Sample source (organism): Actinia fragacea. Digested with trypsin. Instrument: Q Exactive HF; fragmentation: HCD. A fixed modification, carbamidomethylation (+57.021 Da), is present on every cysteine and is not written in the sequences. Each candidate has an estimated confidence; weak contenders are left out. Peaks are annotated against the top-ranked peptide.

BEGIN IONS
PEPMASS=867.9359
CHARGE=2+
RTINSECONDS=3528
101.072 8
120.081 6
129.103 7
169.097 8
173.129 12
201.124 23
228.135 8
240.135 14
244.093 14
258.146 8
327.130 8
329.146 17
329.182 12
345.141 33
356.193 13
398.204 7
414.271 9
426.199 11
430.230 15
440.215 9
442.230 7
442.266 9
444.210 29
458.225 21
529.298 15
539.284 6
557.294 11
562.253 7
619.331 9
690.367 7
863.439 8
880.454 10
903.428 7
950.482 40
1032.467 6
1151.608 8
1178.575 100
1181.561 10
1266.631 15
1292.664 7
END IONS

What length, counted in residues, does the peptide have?
The peptide has 16 residues.

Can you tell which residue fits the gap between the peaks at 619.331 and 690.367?
The gap equals 71.036 and corresponds to alanine (A), which has a residue mass of 71.037.

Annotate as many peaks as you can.
129.103 is y1-H2O, 173.129 is a2, 201.124 is b2, 240.135 is b3-H2O, 244.093 is GAD internal, 258.146 is b3, 329.182 is b4, 345.141 is TGAD internal, 426.199 is b5-H2O, 444.210 is b5, 529.298 is a6, 539.284 is b6-H2O, 557.294 is b6, 562.253 is PYATE internal, 619.331 is y5, 690.367 is y6, 950.482 is y8, 1178.575 is y10

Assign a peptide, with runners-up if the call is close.
VTGADIPMPYATELEK
Estimated confidence: 99%
Other contenders: -